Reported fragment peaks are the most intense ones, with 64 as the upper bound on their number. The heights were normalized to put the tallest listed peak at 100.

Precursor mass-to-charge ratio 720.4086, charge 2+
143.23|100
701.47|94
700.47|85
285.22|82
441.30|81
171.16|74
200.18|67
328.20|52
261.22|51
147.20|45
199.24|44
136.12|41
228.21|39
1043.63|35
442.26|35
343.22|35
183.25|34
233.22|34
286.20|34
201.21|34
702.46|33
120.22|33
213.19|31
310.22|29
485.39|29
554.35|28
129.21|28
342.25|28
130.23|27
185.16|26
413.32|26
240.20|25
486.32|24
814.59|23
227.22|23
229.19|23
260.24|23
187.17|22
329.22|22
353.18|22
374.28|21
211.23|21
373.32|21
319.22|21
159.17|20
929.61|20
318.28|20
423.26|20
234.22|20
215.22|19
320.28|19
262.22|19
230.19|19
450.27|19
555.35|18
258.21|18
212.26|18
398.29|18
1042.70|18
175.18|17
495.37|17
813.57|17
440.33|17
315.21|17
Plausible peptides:
1) GLNLNDIPTELIK: secure
Modified residues: none | Molecular formula: C64H110N16O21 | Error: -0.3 ppm | Bonds covered: 8 of 12
Peaks accounted for:
147.20,y1
260.24,y2
373.32,y3
700.47,y6
813.57,y7
1042.70,y9
171.16,b2
285.22,b3
398.29,b4
129.21,y1-H2O
485.39,y4-NH3
495.37,b5-NH3
143.23,a2

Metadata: Organism(s): Apis mellifera. The sample: material: hemocytes; extract: cell-surface tryptic shaving peptides. Digest: trypsin. Which instrument and fragmentation? Orbitrap Exploris 240 and HCD. Fragment masses are of low resolution, good to about 0.5 m/z.